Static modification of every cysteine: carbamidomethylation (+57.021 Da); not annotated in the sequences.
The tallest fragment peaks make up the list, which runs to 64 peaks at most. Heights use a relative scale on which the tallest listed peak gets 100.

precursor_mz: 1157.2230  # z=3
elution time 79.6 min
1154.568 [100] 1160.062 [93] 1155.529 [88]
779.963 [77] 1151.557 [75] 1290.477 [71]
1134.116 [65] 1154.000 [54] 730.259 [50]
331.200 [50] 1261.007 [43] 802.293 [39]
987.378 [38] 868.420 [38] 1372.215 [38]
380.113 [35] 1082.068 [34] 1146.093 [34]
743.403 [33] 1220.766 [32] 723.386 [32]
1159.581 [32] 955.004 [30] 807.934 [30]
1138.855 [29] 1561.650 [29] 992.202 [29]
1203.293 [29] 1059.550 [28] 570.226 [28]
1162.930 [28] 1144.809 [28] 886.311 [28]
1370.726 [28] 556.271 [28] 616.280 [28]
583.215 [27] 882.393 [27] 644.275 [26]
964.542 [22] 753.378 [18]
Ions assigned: 583.215: y4 | 730.259: y5 +M(ox) | 987.378: y7 +WA | 1290.477: y10 +SSE | 1561.650: y13 +GTL | 807.934: b15^2+ | 955.004: b17^2+ +FF | 1134.116: b21^2+ | 1370.726: b25^2+ | 1082.068: b20-17^2+ | 1151.557: p-17^3+
Suggested sequence: VIVNTHAIEPQALVEFFGTLSSEWAM(ox)ECM(ox)K, tentative
Observed mass: 3468.647 Da

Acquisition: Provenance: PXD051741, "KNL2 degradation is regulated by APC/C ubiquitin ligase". Organism: Arabidopsis thaliana. Recorded for this sample: extract: IgG bead affinity purification, in-gel tryptic digest. The peptides result from digestion with trypsin. The experiment used maXis as its mass spectrometer.